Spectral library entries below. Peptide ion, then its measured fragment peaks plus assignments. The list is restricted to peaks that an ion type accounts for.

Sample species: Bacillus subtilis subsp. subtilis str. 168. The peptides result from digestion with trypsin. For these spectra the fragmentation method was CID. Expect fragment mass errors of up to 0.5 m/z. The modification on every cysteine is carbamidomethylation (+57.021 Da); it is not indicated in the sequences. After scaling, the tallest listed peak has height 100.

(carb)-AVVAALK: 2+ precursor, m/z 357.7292
115.0;11% b1
214.1;34% b2
300.7;5% y6 2+
313.2;24% b3
331.2;6% y3
402.3;38% y4
455.3;6% b5
501.3;100% y5
568.2;4% b6
600.4;56% y6
How sure: fairly high